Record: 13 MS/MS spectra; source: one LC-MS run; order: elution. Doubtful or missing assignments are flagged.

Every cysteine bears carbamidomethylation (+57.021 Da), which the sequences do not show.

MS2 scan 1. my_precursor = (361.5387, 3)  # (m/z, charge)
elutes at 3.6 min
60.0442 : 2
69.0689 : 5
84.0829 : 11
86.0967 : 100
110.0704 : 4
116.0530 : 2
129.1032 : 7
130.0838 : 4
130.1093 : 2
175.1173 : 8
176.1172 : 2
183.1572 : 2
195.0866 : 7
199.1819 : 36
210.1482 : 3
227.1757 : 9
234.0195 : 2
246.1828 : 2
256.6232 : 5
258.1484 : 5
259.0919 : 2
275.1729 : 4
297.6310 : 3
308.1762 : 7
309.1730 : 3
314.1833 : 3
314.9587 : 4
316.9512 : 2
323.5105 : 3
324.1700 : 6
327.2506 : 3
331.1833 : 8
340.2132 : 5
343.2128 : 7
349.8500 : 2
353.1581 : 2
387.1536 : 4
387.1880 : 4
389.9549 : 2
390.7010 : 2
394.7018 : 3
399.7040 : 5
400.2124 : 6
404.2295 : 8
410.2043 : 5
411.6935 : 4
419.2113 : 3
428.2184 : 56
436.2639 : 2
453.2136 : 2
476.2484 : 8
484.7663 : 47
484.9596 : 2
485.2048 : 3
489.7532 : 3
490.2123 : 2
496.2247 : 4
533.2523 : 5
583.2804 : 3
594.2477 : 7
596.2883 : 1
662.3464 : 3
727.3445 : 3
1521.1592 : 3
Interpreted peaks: y2 275.17, y4 533.25, y5 2+ 331.18, y6 2+ 399.70, y7 2+ 428.22, y8 2+ 484.77, y8 3+ 323.51, b2 227.18, b7 2+ 404.23, y1-H2O 129.10, y1-NH3 130.08, y2-NH3 258.15, y3-NH3 387.19, y6-H2O 2+ 390.70, y7-H2O 2+ 419.21, y8-NH3 2+ 476.25, a2 199.18, int GH 195.09, int EE 259.09, int EEQ 387.15, immonium L/I 86.10, immonium H 110.07
Possible peptides:
#1 ILGHKEEQK at M+1 (99%)
Modified residues: none
Observed mass: 1081.594 Da (M+1 peak)

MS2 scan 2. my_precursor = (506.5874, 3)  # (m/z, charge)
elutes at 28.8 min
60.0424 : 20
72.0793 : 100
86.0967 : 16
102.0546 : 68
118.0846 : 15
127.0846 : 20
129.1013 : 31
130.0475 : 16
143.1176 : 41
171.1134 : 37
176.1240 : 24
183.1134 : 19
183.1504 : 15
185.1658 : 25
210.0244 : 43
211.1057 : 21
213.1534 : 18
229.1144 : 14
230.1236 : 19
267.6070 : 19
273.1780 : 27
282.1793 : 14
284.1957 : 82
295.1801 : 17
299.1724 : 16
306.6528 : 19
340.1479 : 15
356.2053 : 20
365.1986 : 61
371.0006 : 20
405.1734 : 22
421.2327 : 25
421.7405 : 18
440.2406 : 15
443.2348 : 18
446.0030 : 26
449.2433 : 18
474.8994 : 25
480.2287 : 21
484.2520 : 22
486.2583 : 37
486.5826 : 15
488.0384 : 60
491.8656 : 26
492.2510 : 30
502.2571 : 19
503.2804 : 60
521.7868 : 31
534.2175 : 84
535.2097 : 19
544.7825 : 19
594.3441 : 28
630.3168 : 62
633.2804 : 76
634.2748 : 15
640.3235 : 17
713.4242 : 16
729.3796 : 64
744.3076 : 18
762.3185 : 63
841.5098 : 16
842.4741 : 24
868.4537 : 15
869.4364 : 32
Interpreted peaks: y3 405.17, y4 534.22, y4 2+ 267.61, y5 633.28, y6 762.32, b4 486.26, b7 2+ 443.23, y6-H2O 744.31, b5-NH3 640.32, b7-NH3 868.45, b8-NH3 2+ 484.25, immonium V 72.08, immonium E 102.05
Possible peptides:
#1 KEEVK[Carbamyl]VEVEDDR (30%)
#2 K[Carbamyl]EEVKVEVEDDR (10%)
These differ only in where the modification sits.
Observed mass: 1516.740 Da

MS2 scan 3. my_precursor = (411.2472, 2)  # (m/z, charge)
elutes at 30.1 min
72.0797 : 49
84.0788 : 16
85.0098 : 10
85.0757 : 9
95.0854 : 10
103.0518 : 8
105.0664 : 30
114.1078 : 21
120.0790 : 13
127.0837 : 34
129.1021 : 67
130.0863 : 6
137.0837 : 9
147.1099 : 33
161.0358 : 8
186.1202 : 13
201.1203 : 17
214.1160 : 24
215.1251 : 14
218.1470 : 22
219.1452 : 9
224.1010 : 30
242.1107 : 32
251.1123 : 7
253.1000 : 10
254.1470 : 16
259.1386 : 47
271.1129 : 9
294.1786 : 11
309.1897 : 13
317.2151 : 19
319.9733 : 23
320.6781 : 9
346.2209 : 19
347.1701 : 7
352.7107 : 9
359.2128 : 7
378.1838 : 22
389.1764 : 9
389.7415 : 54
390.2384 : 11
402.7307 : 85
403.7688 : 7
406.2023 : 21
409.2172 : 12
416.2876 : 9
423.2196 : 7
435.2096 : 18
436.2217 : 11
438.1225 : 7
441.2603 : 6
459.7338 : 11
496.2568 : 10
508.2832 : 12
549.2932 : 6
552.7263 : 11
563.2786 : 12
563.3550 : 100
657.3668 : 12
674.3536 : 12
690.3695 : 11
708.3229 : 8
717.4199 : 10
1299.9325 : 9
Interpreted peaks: y1 147.11, y2 218.15, y3 317.22, y4 416.29, y5 563.36, b2 259.14, b3 406.20, y1-H2O 129.10, y1-NH3 130.09, y2-NH3 201.12, y6-NH3 717.42, y6-NH3 2+ 359.21, b2-NH3 242.11, b3-NH3 389.18, b6-H2O 657.37, parent-NH3 2+ 402.73, immonium V 72.08, immonium K-NH3 84.08, immonium F 120.08
Possible peptides:
#1 SK[Carbamyl]FVVAK (70%)
#2 [Carbamyl]-SKFVVAK (15%)
These differ only in where the modification sits.
Observed mass: 820.480 Da

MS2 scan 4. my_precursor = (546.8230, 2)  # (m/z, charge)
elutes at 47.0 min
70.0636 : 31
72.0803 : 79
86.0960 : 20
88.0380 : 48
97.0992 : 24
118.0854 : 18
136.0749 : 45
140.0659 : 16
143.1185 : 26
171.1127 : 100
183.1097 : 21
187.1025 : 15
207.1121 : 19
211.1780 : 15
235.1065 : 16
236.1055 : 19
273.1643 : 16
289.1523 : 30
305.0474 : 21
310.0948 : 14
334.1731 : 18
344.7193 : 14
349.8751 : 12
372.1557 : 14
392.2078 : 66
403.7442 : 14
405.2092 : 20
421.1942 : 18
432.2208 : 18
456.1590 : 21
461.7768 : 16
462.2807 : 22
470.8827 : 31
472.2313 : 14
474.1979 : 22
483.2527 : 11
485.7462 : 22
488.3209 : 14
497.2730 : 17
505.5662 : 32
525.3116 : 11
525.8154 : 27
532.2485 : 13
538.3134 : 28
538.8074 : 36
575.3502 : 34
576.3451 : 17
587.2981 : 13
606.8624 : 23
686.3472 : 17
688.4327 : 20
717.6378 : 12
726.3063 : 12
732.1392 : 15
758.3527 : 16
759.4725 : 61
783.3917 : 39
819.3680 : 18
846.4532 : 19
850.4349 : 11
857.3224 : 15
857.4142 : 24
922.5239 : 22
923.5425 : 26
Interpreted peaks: y4 488.32, y5 575.35, y6 688.43, y6 2+ 344.72, y7 759.47, y8 922.52, y8 2+ 461.78, b2 171.11, b3 334.17, b4 405.21, a2 143.12, parent-NH3 2+ 538.31, immonium V 72.08, immonium L/I 86.10, immonium Y 136.07
Possible peptides:
#1 VAYALSKGLK[Carbamyl] (75%)
#2 VAYALSK[Carbamyl]GLK (10%)
These differ only in where the modification sits.
Observed mass: 1091.631 Da

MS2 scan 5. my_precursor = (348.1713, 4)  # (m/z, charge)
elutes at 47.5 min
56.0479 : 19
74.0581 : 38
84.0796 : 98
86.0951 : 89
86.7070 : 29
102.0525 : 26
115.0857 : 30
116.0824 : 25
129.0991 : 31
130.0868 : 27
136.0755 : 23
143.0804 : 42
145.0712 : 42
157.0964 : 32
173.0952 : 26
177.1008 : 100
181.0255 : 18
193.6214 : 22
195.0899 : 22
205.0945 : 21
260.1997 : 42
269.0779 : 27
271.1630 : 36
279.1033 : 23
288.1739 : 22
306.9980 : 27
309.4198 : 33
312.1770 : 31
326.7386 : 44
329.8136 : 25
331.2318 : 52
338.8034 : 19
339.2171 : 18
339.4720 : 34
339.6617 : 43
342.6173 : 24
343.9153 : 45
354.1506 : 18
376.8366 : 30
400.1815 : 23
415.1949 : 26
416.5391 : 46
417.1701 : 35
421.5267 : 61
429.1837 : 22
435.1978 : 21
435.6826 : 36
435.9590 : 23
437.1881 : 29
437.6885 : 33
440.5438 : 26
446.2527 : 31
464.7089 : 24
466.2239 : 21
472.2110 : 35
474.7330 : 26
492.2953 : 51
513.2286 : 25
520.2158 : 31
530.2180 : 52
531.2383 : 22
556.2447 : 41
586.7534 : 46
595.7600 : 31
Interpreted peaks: -
Possible peptides: no reliable match
Observed mass: 1388.656 Da

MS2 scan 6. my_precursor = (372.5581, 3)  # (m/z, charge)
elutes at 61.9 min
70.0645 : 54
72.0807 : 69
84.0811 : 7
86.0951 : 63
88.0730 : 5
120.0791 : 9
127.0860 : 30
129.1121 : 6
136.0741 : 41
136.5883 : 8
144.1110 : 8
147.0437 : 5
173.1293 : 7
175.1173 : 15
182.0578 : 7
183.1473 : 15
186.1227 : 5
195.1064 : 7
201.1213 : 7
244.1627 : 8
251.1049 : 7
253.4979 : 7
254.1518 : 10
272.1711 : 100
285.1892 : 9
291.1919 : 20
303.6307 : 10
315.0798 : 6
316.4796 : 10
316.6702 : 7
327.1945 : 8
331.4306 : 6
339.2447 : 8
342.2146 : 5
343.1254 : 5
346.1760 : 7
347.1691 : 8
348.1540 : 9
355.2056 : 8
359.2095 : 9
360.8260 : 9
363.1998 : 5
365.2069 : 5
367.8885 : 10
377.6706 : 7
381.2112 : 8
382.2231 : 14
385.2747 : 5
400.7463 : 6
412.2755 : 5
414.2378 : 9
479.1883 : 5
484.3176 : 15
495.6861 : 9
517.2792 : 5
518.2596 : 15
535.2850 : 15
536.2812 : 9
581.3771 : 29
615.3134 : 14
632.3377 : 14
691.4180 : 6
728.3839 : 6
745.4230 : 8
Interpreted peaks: y1 175.12, y2 272.17, y2 2+ 136.59, y3 2+ 186.12, y4 484.32, y5 581.38, y5 2+ 291.19, b2 251.10, b4 535.29, b5 632.34, b5 2+ 316.67, b6 745.42, b3-H2O 346.18, b4-H2O 517.28, b4-NH3 518.26, b5-NH3 615.31, b6-NH3 728.38, b7-NH3 2+ 414.24, int SL-CO 173.13, int SL 201.12, int LK[Carbamyl] 285.19, immonium P 70.06, immonium V 72.08, immonium L/I 86.10, immonium R 129.11, immonium Y 136.07
Possible peptides:
#1 YSLK[Carbamyl]PLVPR (90%)
Modified residues: carbamylation on K4
Precursor mass error: +2.3 ppm
Observed mass: 1114.652 Da

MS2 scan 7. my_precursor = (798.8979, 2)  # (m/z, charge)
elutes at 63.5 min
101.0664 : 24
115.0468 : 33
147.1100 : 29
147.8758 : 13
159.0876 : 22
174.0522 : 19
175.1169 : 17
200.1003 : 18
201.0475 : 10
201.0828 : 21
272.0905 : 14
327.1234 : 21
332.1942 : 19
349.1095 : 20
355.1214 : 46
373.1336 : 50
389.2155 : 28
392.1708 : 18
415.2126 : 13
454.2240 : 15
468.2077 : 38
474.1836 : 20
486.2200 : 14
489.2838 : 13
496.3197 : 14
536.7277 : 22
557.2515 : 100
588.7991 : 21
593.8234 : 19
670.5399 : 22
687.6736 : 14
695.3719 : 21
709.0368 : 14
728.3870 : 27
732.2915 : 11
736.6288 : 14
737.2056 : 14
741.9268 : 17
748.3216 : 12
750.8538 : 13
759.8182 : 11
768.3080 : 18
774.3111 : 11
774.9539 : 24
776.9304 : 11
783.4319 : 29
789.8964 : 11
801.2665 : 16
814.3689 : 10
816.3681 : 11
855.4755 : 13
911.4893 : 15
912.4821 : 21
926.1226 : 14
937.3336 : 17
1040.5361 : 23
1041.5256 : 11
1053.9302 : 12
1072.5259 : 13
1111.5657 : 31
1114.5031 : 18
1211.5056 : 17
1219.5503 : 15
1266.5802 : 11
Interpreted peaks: y1 147.11, y4 496.32, y7 783.43, y9 911.49, y10 1040.54, y11 1111.57, b2 201.05, b3 272.09, b4 373.13, b5 486.22, b6 557.25, b9 814.37, y6-NH3 695.37, b4-H2O 355.12, b5-H2O 468.21, parent-H2O 2+ 789.90, int GAA 200.10
Possible peptides:
#1 [Formyl]-GDATLAEGAAESLHVK (90%)
Modified residues: formylation on the N-terminus
Precursor mass error: +1.3 ppm
Observed mass: 1595.781 Da

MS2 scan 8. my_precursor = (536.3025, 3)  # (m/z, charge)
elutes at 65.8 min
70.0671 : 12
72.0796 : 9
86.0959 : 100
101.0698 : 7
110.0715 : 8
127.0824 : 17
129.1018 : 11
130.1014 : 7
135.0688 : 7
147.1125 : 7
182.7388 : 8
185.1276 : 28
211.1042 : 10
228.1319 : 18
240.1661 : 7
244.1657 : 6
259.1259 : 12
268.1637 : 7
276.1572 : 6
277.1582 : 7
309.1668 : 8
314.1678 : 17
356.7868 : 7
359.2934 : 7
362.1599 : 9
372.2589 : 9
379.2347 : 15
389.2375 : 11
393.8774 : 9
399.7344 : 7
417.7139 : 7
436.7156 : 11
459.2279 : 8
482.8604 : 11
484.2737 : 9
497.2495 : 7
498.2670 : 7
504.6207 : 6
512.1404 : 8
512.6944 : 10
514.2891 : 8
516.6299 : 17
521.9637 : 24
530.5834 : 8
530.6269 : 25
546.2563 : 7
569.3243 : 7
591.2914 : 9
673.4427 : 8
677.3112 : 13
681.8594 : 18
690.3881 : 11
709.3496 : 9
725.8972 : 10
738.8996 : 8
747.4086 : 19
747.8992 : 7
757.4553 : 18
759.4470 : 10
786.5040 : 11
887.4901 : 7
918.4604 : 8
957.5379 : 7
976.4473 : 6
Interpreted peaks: y1 147.11, y2 276.16, y3 389.24, y6 786.50, y9 2+ 569.32, y11 2+ 690.39, y12 2+ 747.41, b2 228.13, y1-H2O 129.10, y2-NH3 259.13, y11-NH3 2+ 681.86, y12-NH3 2+ 738.90, b2-NH3 211.10, b8-NH3 2+ 459.23, parent-NH3 3+ 530.63, immonium V 72.08, immonium L/I 86.10, immonium Q 101.07, immonium H 110.07
Possible peptides:
#1 LNNQHDVLK[Carbamyl]LLEK (85%)
Modified residues: carbamylation on K9
Precursor mass error: +1.1 ppm
Observed mass: 1605.886 Da

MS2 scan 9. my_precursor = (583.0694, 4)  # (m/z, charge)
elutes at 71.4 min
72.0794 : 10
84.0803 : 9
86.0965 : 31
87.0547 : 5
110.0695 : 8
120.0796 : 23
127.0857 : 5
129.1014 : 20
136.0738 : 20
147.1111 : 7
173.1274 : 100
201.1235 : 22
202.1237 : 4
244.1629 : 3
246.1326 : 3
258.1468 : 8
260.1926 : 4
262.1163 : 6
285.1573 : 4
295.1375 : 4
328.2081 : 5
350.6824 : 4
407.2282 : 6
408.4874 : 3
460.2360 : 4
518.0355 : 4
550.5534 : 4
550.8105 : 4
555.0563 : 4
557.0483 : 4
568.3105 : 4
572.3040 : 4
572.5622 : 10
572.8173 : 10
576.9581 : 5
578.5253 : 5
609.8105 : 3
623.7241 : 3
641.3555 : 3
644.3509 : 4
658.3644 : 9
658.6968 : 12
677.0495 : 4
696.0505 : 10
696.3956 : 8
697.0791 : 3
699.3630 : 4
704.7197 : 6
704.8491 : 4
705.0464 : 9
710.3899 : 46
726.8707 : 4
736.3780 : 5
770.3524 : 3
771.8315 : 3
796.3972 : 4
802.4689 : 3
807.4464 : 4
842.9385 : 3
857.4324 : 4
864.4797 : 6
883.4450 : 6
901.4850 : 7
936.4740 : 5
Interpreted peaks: y1 147.11, y2 260.19, y14 2+ 726.87, y17 2+ 901.49, y18 3+ 658.36, y20 3+ 710.39, b2 201.12, b3 258.15, y1-H2O 129.10, b11-H2O 2+ 572.82, a2 173.13, int VNA 285.16, immonium V 72.08, immonium K-NH3 84.08, immonium L/I 86.10, immonium N 87.05, immonium H 110.07, y18 3+ M+1 658.70
Possible peptides:
#1 SLGVK[Carbamyl]LVHGDLNDHGSLVNAIK (30%)
Observed mass: 2328.248 Da

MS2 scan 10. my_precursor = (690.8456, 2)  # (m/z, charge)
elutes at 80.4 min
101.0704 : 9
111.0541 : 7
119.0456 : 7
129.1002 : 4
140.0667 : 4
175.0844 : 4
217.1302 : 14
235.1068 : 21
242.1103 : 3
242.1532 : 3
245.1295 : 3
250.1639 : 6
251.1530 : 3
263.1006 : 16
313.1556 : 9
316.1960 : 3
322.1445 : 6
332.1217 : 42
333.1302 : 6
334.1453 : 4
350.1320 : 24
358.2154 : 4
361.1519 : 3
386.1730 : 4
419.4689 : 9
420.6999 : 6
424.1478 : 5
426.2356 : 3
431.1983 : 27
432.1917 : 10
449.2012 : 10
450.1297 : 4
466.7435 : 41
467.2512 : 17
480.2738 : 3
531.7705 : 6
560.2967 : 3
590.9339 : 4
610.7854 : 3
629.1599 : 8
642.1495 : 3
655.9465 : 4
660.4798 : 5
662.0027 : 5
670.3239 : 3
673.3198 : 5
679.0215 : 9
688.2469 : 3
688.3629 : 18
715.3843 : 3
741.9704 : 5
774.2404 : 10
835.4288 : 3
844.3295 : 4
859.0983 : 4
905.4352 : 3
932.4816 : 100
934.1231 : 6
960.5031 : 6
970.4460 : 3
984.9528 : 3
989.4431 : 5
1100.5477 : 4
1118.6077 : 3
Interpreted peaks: y6 688.36, y7 835.43, y8 932.48, y8 2+ 466.74, b2 263.10, b3 350.13, b4 449.20, b3-H2O 332.12, a2 235.11, int PF 245.13
Possible peptides:
#1 DFSVPFPSELSR (40%)
Observed mass: 1379.677 Da

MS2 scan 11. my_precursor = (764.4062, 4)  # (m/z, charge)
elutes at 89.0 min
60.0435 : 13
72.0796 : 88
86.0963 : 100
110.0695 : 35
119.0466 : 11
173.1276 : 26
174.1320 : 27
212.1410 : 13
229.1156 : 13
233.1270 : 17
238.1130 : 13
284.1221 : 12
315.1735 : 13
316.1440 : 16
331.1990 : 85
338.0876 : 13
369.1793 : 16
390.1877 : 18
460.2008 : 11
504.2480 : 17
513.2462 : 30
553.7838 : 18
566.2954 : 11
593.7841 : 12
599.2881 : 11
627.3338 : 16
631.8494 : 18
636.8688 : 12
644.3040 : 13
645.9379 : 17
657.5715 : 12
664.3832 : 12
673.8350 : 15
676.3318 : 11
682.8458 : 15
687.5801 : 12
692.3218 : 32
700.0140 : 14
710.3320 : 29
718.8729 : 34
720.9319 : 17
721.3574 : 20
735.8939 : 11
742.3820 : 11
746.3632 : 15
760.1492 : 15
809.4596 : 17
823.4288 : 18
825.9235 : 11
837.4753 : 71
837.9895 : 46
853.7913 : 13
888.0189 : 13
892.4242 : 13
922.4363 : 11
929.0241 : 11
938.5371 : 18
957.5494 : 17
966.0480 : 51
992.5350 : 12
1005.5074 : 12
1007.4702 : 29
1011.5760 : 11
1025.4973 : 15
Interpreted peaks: -
Possible peptides: no confident match
Observed mass: 3053.596 Da

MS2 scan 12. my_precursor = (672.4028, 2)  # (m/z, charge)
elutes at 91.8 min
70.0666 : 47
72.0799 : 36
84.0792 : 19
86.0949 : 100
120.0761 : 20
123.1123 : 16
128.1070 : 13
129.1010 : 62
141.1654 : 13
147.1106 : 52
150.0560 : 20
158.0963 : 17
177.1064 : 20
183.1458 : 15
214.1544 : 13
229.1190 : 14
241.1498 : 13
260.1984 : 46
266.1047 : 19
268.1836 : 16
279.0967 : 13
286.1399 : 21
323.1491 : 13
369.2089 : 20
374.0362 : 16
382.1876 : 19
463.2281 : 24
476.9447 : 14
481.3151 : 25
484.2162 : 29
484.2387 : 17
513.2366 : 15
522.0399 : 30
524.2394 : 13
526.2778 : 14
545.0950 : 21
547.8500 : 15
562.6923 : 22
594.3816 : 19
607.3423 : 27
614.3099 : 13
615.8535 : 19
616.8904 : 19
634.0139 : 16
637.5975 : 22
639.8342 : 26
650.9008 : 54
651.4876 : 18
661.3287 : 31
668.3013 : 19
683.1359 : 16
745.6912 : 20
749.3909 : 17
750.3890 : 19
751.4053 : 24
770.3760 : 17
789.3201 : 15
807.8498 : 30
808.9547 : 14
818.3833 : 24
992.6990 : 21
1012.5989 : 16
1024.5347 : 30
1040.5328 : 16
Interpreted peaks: -
Possible peptides: unidentified
Observed mass: 1342.791 Da

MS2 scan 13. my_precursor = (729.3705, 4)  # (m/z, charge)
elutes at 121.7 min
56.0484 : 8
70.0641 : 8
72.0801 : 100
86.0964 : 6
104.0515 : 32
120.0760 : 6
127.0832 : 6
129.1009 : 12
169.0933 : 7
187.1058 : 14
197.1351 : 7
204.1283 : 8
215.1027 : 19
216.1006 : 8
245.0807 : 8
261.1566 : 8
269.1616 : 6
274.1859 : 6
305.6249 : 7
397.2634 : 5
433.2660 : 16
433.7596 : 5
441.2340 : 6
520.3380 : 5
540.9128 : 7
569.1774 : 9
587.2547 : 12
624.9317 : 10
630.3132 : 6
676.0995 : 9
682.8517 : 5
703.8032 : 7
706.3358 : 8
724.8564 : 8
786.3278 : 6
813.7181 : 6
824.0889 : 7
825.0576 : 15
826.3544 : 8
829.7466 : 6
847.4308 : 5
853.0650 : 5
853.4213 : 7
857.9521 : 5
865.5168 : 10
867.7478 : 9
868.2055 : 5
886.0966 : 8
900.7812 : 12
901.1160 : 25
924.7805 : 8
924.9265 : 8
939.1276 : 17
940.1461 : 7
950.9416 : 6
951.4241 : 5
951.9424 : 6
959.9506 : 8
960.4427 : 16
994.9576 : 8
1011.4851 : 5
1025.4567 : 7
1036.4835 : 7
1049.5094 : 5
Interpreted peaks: -
Possible peptides: unassigned
Observed mass: 2913.453 Da

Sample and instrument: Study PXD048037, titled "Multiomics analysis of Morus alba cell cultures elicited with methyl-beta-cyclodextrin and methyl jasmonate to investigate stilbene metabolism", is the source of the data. Organism of origin: Morus alba. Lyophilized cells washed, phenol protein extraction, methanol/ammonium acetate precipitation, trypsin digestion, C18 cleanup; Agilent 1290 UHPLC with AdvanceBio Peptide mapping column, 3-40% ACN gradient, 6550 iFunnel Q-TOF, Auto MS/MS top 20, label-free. The peptides result from digestion with trypsin. Fragmentation: CID; instrument: 6550 iFunnel Q-TOF LC/MS.